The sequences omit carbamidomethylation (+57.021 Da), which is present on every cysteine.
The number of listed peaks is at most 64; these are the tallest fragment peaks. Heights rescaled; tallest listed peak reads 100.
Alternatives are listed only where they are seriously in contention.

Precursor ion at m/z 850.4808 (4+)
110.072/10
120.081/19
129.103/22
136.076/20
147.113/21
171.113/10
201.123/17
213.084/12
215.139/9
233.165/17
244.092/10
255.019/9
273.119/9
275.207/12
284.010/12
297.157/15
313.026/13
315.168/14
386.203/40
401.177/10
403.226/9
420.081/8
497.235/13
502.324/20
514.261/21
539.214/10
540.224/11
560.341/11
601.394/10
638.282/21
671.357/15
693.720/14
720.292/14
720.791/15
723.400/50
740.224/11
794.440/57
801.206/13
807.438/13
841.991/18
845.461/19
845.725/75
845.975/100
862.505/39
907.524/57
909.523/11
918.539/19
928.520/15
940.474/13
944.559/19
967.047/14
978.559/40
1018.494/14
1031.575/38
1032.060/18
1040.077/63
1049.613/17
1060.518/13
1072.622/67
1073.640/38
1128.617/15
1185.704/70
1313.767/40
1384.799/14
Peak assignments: 147.113 y1 | 502.324 y4 | 601.394 y5 | 944.559 y8 | 1072.622 y9 | 1185.704 y10 | 1313.767 y11 | 1384.799 y12 | 907.524 b15++ | 129.103 y1-H2O | 213.084 b2-NH3 | 845.975 p-H2O++++ | 273.119 int SNA | 297.157 int ISN-H2O | 315.168 int ISN | 386.203 int ISNA | 401.177 int SNAQ
Candidate: TQEAIIQ[Deamidated]IMKMRKKISNAQLQTELVEILK 0.60 / TQ[Deamidated]EAIIQIMKMRKKISNAQLQTELVEILK 0.25
The peaks do not settle the modification site.
Species: Homo sapiens; Observed mass: 3397.894 Da

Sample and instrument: The sample material stems from Homo sapiens. Protease used: trypsin. Ions fragmented via HCD.